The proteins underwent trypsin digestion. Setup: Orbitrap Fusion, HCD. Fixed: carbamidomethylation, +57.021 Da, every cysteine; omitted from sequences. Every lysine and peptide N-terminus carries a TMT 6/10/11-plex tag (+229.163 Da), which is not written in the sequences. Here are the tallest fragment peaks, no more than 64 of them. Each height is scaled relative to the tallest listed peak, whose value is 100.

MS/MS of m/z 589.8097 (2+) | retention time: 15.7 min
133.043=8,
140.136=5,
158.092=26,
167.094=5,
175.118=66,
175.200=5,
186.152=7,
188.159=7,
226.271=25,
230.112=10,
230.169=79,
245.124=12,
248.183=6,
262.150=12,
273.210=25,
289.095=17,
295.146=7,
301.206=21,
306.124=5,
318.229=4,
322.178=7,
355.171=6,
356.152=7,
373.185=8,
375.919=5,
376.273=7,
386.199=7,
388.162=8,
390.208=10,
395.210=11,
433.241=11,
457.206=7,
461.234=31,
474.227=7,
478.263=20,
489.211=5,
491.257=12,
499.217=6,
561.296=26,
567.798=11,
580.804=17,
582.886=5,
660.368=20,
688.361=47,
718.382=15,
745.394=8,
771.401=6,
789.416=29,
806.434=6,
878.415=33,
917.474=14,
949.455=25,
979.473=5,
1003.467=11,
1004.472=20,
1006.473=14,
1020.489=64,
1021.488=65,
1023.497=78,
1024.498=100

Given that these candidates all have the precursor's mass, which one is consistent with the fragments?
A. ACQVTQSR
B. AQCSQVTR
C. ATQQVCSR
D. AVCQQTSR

A, ACQVTQSR. Per candidate, the matched b and y ions number 11 for A, 3 for B, 5 for C and 7 for D.

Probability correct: 99%
Peak annotations:
230.169	intact tag
175.118	y1
688.361	b4
878.415	y7
461.234	b2
789.416	b5
561.296	a3
158.092	y1-NH3
273.210	a1
301.206	b1
660.368	a4
580.804	parent-H2O^2
718.382	y6
917.474	b6
491.257	y4
245.124	y2-NH3
262.150	y2
433.241	a2
390.208	y3
388.162	internal CQV
373.185	y3-NH3
133.043	imm. C(cam)
474.227	y4-NH3
771.401	b5-H2O
489.211	internal CQVT